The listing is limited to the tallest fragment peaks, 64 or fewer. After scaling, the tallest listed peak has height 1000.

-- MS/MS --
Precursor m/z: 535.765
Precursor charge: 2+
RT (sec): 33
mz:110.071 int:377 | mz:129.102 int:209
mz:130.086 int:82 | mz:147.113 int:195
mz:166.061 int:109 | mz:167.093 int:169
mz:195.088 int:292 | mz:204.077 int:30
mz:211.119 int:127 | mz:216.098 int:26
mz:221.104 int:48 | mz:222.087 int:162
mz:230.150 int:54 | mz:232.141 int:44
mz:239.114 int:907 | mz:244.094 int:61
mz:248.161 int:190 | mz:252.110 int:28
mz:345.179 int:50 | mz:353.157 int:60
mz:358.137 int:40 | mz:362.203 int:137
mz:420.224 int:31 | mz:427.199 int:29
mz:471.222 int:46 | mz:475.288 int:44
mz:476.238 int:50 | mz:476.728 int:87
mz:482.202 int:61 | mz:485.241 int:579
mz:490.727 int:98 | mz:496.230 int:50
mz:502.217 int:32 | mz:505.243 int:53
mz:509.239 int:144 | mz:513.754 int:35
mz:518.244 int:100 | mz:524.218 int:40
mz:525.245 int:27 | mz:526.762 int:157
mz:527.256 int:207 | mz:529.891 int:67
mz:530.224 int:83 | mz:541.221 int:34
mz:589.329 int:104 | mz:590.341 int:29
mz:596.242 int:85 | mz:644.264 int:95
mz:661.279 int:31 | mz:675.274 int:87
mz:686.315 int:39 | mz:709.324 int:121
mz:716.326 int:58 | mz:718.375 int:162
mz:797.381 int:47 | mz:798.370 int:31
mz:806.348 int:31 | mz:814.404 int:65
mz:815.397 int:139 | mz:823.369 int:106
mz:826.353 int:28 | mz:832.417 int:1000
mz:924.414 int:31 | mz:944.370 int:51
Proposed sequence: THNENLNTK
Probability correct: 99%
PTMs: none
Chemical formula: C43H71N15O17
Bonds covered: 8 of 8
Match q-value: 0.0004
Measured neutral mass: 1069.515 Da
Order taken from the database: none
Ion assignments:
  110.07 imm. H
  129.10 y1-H2O
  130.09 y1-NH3
  147.11 y1
  211.12 a2
  216.10 NT internal
  221.10 b2-H2O
  230.15 y2-H2O
  239.11 b2
  244.09 NE internal
  248.16 y2
  252.11 HN internal
  345.18 y3-NH3
  353.16 b3
  358.14 NEN internal
  362.20 y3
  471.22 NENL internal
  475.29 y4
  476.24 y8-H2O++
  476.73 y8-NH3++
  482.20 b4
  485.24 y8++
  526.76 precursor-H2O++
  527.26 precursor-NH3++
  589.33 y5
  596.24 b5
  709.32 b6
  718.38 y6
  806.35 b7-NH3
  814.40 y7-H2O
  823.37 b7
  832.42 y7
  924.41 b8

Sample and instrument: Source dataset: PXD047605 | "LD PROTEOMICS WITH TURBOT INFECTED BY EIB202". Sample: Scophthalmus maximus. Conditions of this sample: material: liver lipid droplets; time: 48 hours post-injection; treatment: PBS injection (control). Proteins were digested with trypsin. MS2 spectra: HCD, acquired on Q Exactive HF.